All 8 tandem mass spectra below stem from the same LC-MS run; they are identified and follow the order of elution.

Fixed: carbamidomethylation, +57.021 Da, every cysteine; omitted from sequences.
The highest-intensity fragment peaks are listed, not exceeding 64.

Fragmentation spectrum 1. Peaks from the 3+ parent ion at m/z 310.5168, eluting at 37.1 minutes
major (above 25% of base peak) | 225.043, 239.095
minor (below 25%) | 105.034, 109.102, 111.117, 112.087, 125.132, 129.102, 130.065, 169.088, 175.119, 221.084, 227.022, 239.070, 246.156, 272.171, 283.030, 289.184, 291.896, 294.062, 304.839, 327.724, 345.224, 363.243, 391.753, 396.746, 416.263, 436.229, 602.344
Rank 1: M(ox)GALRIPR [90%]
PTMs: oxidation on M1 | Theoretical neutral mass: 928.5277 Da | Share of listed intensity explained: 18% | From protein: Cathepsin S (Ctss, O70370)
Labelled peaks: 175.119 -> y1, 272.171 -> y2, 327.724 -> y5²⁺, 363.243 -> y6²⁺, 391.753 -> y7²⁺, 289.184 -> precursor-CH4SO³⁺, 304.839 -> precursor-NH3³⁺, 112.087 -> Imm-R-NH3

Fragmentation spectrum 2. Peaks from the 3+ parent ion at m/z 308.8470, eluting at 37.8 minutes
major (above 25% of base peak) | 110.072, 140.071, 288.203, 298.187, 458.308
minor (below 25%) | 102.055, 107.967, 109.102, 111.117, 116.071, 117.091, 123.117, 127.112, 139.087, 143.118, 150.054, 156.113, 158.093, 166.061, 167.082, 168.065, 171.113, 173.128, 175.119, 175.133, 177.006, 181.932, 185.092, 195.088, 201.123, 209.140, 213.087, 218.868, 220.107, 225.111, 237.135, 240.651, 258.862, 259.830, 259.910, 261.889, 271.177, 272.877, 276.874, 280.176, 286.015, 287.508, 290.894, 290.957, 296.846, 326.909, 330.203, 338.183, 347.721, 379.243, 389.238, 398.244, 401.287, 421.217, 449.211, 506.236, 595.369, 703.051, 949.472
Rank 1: ETVHGLLR [99%]
PTMs: none | Theoretical neutral mass: 923.5189 Da | Share of listed intensity explained: 63% | From protein: Neural cell adhesion molecule L1-like protein (Chl1, P70232)
Labelled peaks: 175.119 -> y1, 288.203 -> y2, 401.287 -> y3, 458.308 -> y4, 595.369 -> y5, 298.187 -> y5²⁺, 347.721 -> y6²⁺, 398.244 -> y7²⁺, 158.093 -> y1-NH3, 271.177 -> y2-NH3, 389.238 -> y7-H2O²⁺, 213.087 -> b2-H2O, 449.211 -> b4-H2O, 225.111 -> b4-H2O²⁺, 506.236 -> b5-H2O, 102.055 -> a1, 143.118 -> internal GL-CO, 171.113 -> internal GL, 173.128 -> internal TV-CO, 195.088 -> internal HG, 201.123 -> internal TV, 209.140 -> internal VH-CO, 237.135 -> internal VH, 338.183 -> internal TVH, 110.072 -> Imm-H

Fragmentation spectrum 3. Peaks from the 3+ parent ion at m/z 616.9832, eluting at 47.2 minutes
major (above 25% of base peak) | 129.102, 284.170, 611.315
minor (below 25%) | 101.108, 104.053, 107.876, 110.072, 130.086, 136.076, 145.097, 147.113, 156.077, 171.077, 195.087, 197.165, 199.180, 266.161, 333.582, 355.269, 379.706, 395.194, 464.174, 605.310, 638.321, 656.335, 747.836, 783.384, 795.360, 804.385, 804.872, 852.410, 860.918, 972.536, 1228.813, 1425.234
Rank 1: KLIDEYDSTKSGLDHK [90%]
PTMs: none | Theoretical neutral mass: 1847.9265 Da | Share of listed intensity explained: 67% | From protein: Secretogranin-3 (Scg3, P47867)
Labelled peaks: 147.113 -> y1, 284.170 -> y2, 656.335 -> y6, 747.836 -> y13²⁺, 804.385 -> y14²⁺, 860.918 -> y15²⁺, 355.269 -> b3, 783.384 -> b14²⁺, 129.102 -> y1-H2O, 130.086 -> y1-NH3, 266.161 -> y2-H2O, 638.321 -> y6-H2O, 852.410 -> y15-NH3²⁺, 101.108 -> a1, 110.072 -> Imm-H, 136.076 -> Imm-Y

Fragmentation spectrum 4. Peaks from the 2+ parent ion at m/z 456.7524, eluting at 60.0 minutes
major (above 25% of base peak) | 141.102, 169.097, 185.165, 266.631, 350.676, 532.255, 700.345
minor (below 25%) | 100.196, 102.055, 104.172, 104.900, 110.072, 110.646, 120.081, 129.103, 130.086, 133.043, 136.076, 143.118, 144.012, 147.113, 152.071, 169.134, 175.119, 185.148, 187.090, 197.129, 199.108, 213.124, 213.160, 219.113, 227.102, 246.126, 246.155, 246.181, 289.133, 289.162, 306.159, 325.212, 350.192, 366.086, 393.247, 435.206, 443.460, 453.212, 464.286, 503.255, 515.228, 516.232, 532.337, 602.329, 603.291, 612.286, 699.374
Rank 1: VIPAPEMR [99%]
PTMs: none | Theoretical neutral mass: 911.4899 Da | Share of listed intensity explained: 76% | From protein: Insulin-like growth factor-binding protein 5 (Igfbp5, Q07079)
Labelled peaks: 175.119 -> y1, 306.159 -> y2, 435.206 -> y3, 532.255 -> y4, 266.631 -> y4²⁺, 603.291 -> y5, 700.345 -> y6, 350.676 -> y6²⁺, 213.160 -> b2, 289.133 -> y2-NH3, 515.228 -> y4-NH3, 185.165 -> a2, 141.102 -> internal PA-CO, 169.097 -> internal PA, 199.108 -> internal PE-CO, 227.102 -> internal PE, 102.055 -> Imm-E

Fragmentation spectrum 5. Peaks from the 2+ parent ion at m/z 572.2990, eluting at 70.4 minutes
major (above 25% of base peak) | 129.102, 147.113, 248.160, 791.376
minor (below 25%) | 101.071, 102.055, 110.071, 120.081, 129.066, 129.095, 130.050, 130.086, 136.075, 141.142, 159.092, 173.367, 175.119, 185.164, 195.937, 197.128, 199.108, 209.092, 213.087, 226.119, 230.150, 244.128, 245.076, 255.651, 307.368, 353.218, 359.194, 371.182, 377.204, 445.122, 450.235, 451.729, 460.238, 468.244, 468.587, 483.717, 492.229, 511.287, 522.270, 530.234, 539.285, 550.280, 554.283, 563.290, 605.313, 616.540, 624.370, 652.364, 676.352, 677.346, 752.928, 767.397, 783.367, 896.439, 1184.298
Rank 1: (pyro)-QLKDAIDETK [99%]
PTMs: cyclisation to pyroglutamate on the N-terminus | Theoretical neutral mass: 1142.5819 Da | Share of listed intensity explained: 85% | From protein: Platelet-activating factor acetylhydrolase (Pla2g7, Q60963)
Labelled peaks: 147.113 -> y1, 248.160 -> y2, 377.204 -> y3, 492.229 -> y4, 605.313 -> y5, 676.352 -> y6, 791.376 -> y7, 460.238 -> y8²⁺, 353.218 -> b3, 468.244 -> b4, 539.285 -> b5, 652.364 -> b6, 767.397 -> b7, 896.439 -> b8, 129.102 -> y1-H2O, 130.086 -> y1-NH3, 230.150 -> y2-H2O, 359.194 -> y3-H2O, 451.729 -> y8-NH3²⁺, 450.235 -> b4-H2O, 197.128 -> a2, 511.287 -> a5, 624.370 -> a6, 563.290 -> precursor-H2O²⁺, 244.128 -> internal KD, 245.076 -> internal DE, 101.071 -> Imm-Q, 102.055 -> Imm-E

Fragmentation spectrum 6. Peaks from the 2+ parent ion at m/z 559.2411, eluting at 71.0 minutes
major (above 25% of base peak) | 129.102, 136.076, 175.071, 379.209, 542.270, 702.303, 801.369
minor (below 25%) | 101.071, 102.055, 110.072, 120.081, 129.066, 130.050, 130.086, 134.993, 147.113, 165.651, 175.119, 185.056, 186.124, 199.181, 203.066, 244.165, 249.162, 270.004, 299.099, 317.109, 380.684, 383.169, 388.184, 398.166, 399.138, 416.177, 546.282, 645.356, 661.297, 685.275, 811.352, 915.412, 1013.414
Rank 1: DSNVCYGFR [99%]
PTMs: only the fixed ones | Theoretical neutral mass: 1116.4658 Da | Share of listed intensity explained: 65% | From protein: Alpha-2-macroglobulin-P (A2m, Q6GQT1)
Labelled peaks: 175.119 -> y1, 379.209 -> y3, 542.270 -> y4, 702.303 -> y5, 801.369 -> y6, 915.412 -> y7, 203.066 -> b2, 317.109 -> b3, 416.177 -> b4, 685.275 -> y5-NH3, 185.056 -> b2-H2O, 299.099 -> b3-H2O, 398.166 -> b4-H2O, 175.071 -> a2, 388.184 -> a4, 120.081 -> Imm-F, 136.076 -> Imm-Y

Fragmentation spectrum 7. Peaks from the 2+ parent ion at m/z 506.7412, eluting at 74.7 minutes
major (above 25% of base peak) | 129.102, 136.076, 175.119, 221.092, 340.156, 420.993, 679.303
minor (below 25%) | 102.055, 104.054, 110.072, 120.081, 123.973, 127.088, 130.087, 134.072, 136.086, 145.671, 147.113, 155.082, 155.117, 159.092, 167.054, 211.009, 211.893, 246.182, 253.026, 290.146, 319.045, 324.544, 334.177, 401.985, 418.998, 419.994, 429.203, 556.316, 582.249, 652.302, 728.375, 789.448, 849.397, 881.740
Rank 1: YGLPYEDR [99%]
PTMs: none | Theoretical neutral mass: 1011.4662 Da | Share of listed intensity explained: 47% | From protein: Matrix metalloproteinase-17 (Mmp17, Q9R0S3)
Labelled peaks: 175.119 -> y1, 290.146 -> y2, 582.249 -> y4, 679.303 -> y5, 340.156 -> y5²⁺, 221.092 -> b2, 334.177 -> b3, 102.055 -> Imm-E, 136.076 -> Imm-Y

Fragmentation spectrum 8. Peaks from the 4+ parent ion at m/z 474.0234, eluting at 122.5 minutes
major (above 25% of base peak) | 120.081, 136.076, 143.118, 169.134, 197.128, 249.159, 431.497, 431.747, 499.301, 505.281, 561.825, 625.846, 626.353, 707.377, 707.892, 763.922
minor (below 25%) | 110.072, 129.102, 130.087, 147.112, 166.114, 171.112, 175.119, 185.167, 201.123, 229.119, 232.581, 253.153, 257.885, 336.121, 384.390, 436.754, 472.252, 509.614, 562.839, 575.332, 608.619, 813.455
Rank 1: VAPVLYQLHLEALDRR [99%]
PTMs: none | Theoretical neutral mass: 1892.0632 Da | Share of listed intensity explained: 55% | From protein: Extracellular serine/threonine protein kinase FAM20C (Fam20c, Q5MJS3)
Labelled peaks: 175.119 -> y1, 166.114 -> y2²⁺, 436.754 -> y7²⁺, 505.281 -> y8²⁺, 561.825 -> y9²⁺, 625.846 -> y10²⁺, 707.377 -> y11²⁺, 763.922 -> y12²⁺, 509.614 -> y12³⁺, 813.455 -> y13²⁺, 431.497 -> y14⁴⁺, 171.112 -> b2, 143.118 -> a2, 110.072 -> Imm-H, 136.076 -> Imm-Y, 431.747 -> y14⁴⁺ iso1, 626.353 -> y10²⁺ iso1

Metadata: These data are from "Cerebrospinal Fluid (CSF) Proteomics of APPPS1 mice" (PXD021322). Derived from Mus musculus. Sample conditions: material: cerebrospinal fluid; time: adult. The digest was prepared with trypsin. Data were collected with HCD fragmentation on Q Exactive.